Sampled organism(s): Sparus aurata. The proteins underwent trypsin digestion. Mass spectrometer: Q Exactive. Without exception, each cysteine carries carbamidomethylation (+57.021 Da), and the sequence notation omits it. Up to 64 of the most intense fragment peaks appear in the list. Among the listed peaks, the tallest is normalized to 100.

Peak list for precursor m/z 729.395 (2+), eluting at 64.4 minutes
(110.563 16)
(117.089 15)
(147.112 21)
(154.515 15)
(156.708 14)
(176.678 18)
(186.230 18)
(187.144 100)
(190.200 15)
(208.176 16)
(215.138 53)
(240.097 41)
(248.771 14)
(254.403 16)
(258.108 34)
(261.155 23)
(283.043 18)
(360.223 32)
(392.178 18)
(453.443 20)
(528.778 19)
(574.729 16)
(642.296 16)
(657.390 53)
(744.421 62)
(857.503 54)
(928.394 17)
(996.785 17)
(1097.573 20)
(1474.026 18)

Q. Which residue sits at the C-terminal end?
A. The residue is lysine (K).

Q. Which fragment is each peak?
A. 147.112 is y(1) +K; 261.155 is y(2) +N; 360.223 is y(3) +V; 657.390 is y(6) +PTV; 744.421 is y(7) +S; 857.503 is y(8) +I; 215.138 is b(2) +TL; 1097.573 is y(10)-NH3; 187.144 is a(2); 240.097 is internal EQ-H2O; 258.108 is internal EQ

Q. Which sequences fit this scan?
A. TLEQEISPTVVNK (99%)

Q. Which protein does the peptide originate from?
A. Serpin peptidase inhibitor, clade D (heparin cofactor), member 1 (SERPIND1, A0A671Y9G7), residues 383 to 395.

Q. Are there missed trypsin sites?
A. No.

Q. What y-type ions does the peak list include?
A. y1, y2, y3, y6, y7 and y8.